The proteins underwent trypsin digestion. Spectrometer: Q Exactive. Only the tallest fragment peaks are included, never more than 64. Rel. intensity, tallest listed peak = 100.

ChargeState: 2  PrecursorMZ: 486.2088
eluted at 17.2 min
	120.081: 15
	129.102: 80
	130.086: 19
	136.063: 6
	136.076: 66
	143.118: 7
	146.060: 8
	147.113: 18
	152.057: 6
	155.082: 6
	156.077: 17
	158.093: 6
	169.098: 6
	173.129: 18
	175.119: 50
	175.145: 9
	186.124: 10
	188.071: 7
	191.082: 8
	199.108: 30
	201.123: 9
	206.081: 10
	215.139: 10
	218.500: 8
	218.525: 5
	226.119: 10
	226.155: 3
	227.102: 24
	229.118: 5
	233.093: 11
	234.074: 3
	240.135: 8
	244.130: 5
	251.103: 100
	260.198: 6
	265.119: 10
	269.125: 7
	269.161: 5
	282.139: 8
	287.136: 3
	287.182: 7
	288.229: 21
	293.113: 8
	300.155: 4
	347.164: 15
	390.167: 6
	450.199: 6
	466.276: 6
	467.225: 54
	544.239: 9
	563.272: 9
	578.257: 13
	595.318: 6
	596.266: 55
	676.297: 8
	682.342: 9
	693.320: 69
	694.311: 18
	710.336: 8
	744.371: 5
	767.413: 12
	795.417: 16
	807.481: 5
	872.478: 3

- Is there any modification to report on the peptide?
  Negative.

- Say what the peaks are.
  175.119 = y(1) | 467.225 = y(3) | 596.266 = y(4) | 693.320 = y(5) | 347.164 = y(5)++ | 158.093 = y(1)-NH3 | 287.136 = y(2)-NH3 | 450.199 = y(3)-NH3 | 578.257 = y(4)-H2O | 676.297 = y(5)-NH3 | 251.103 = a(2) | 199.108 = int PE-CO | 227.102 = int PE | 265.119 = int EY-CO | 293.113 = int EY | 390.167 = int YPE | 136.076 = Y immonium

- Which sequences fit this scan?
  DYPEYER (0.95)

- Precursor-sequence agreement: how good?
  Against the calculated m/z of 486.2089, the error is -0.2 ppm.

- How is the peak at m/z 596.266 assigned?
  m/z 596.266 is labelled y(4), which refers to the last 4 residues (EYER), charge 1+.

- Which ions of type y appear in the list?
  y1, y3, y4 and y5.